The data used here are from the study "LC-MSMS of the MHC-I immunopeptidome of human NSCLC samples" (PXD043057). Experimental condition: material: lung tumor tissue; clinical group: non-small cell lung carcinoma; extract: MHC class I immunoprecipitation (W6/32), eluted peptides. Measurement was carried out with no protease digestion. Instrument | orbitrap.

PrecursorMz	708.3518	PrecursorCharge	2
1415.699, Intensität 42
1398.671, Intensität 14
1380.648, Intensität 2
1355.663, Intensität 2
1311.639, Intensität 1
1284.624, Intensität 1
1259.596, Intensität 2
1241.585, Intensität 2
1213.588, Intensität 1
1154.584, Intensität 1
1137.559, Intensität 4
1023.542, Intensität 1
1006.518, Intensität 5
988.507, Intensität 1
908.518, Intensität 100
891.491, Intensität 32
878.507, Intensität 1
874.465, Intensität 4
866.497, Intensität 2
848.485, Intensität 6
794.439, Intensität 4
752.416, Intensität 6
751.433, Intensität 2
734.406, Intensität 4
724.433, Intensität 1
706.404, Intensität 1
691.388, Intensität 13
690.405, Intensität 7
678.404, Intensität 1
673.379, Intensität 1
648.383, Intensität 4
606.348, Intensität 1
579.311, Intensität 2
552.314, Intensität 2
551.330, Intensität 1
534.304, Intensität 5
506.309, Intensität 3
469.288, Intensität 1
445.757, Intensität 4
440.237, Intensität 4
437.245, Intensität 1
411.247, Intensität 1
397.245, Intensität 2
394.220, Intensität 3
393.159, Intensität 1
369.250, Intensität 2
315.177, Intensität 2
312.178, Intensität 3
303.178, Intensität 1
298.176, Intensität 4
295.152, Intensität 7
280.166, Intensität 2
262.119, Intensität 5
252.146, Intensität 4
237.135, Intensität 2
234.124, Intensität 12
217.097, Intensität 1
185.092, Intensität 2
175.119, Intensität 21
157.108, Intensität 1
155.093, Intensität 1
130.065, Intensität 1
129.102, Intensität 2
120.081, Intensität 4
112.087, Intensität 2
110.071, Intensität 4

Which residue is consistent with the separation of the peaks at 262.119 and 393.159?
The peaks are 131.040 apart, matching methionine (M) with residue mass 131.040.

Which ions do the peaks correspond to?
- 175.119: y1 +R
- 303.178: y2 +Q
- 440.237: y3 +H
- 724.433: y5 +KR
- 908.518: y7 +PS
- 1023.542: y8 +D
- 1154.584: y9 +M
- 262.119: b2 +NF
- 393.159: b3 +M
- 1241.585: b10
- 157.108: y1-H2O
- 579.311: y4-NH3
- 794.439: y6-NH3
- 891.491: y7-NH3
- 445.757: y7-H2O^2+
- 1006.518: y8-NH3
- 1137.559: y9-NH3
- 1284.624: y10-NH3
- 234.124: a2
- 1213.588: a10
- 1415.699: p
- 185.092: int PS
- 469.288: int PSKR
- 606.348: int PSKRH
- 734.406: int PSKRHQ
- 110.071: imm(H)
- 112.087: imm(R-NH3)
- 120.081: imm(F)

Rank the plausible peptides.
NFMDPSKRHQR - 99%